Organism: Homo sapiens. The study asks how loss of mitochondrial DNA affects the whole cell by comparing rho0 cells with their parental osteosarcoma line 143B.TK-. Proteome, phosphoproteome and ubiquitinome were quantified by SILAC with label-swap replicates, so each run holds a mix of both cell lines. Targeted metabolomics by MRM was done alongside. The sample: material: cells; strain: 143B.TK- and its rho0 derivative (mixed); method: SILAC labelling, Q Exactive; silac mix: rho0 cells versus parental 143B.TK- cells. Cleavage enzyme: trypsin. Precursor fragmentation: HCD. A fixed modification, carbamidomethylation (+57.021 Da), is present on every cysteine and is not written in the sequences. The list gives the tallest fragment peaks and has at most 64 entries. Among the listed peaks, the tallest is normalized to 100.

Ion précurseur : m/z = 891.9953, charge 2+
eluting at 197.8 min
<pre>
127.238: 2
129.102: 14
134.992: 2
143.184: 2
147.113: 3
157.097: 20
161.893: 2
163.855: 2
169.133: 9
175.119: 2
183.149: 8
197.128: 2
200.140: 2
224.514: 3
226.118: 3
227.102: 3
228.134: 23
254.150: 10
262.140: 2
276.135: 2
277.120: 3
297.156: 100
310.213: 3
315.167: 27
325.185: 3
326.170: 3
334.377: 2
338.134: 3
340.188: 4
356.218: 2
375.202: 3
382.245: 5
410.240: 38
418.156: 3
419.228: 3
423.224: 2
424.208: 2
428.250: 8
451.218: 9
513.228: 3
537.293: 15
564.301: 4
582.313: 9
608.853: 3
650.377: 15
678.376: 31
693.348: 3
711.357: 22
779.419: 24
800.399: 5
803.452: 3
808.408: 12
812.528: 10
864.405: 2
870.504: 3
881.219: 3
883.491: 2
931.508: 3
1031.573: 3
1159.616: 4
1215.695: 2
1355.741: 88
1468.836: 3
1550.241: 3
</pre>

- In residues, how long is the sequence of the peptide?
  Its length is 16 residues.

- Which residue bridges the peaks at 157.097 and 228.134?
  Observed 71.037, residue mass 71.037, matched to alanine (A).

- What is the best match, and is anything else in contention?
  * (carb)-IASLPVEVQEVSLLDK (prob. 99%)

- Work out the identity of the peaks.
  297.16 [b3-H2O]; 1355.74 [y12]; 410.24 [b4-H2O]; 678.38 [y12^2]; 315.17 [b3]; 228.13 [b2]; 157.10 [b1]; 129.10 [a1]; 169.13 [int(PV-CO)]; 428.25 [b4]; 1159.62 [y10]; 931.51 [y8]; 326.17 [int(PVE)]; 1468.84 [y13]; 147.11 [y1]; 310.21 [int(LPV)]; 803.45 [y7]; 883.49 [parent-NH3^2]; 197.13 [int(PV)]; 262.14 [y2]; 200.14 [a2]